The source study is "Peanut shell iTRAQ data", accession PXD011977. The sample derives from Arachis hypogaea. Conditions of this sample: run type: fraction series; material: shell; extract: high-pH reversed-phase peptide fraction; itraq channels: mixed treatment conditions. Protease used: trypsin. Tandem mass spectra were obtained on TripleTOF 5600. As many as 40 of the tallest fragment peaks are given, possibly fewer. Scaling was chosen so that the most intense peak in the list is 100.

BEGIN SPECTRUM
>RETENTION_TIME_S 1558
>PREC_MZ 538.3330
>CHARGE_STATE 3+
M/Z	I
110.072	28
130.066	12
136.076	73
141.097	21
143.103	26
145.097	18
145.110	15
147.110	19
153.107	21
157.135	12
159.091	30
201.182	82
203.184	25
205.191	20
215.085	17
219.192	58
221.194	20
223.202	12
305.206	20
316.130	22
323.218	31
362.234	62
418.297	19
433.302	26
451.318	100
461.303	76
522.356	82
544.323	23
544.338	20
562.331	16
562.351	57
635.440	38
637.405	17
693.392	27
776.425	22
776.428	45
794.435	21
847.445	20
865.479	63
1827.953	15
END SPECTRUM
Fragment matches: 362.234 b1, 451.318 y1, 461.303 b2, 522.356 y2, 544.338 b3-H2O, 562.351 b3, 635.440 y3, 693.392 b4, 776.428 b5-H2O, 794.435 b5, 865.479 b6
Rank 1: (itraq8)-GVTMTAILAK(itraq8) - 65% or (itraq8)-GVTMTALLAK(itraq8) - 35%
Mass alone cannot separate the I and L versions.
Observed mass: 1611.977 Da